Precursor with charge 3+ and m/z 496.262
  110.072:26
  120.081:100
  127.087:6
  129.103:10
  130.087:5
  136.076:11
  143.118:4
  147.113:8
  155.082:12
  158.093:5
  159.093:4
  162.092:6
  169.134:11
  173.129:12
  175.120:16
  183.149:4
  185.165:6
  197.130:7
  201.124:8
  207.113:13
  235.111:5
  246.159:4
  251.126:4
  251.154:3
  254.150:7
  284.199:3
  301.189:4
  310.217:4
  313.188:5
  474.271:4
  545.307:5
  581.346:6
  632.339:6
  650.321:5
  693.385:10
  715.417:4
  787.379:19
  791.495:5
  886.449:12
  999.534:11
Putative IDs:
#1 FSGPVLVHC(+57.02)LTEK 99%
Mods: carbamidomethylation on C9 | Calculated mass: 1485.7650 Da | Cleavages seen: 6 of 12 | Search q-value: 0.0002 | Species: Streptomyces rimosus | Observed mass: 1485.764 Da
Annotation:
  110.072:26 immonium H
  120.081:100 immonium F
  127.087:6 int. GP-CO
  129.103:10 y(1)-H2O
  130.087:5 y(1)-NH3
  136.076:11 none
  143.118:4 none
  147.113:8 y(1)
  155.082:12 int. GP
  158.093:5 none
  159.093:4 none
  162.092:6 none
  169.134:11 int. PV-CO
  173.129:12 none
  175.120:16 none
  183.149:4 none
  185.165:6 none
  197.130:7 int. PV
  201.124:8 none
  207.113:13 a(2)
  235.111:5 b(2)
  246.159:4 none
  251.126:4 none
  251.154:3 none
  254.150:7 int. GPV
  284.199:3 none
  301.189:4 none
  310.217:4 none
  313.188:5 none
  474.271:4 none
  545.307:5 none
  581.346:6 none
  632.339:6 none
  650.321:5 y(5)
  693.385:10 none
  715.417:4 none
  787.379:19 y(6)
  791.495:5 none
  886.449:12 y(7)
  999.534:11 y(8)

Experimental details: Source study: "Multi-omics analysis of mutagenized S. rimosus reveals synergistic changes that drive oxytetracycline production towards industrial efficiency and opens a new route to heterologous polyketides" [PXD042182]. The specimen is from Streptomyces rimosus subsp. rimosus. Sample details: material: cells. Proteolytic enzyme: trypsin. The instrument in this experiment was Q Exactive HF. These are deconvoluted peaks, so an ion of higher charge, the precursor included, can appear at its 1+ m/z.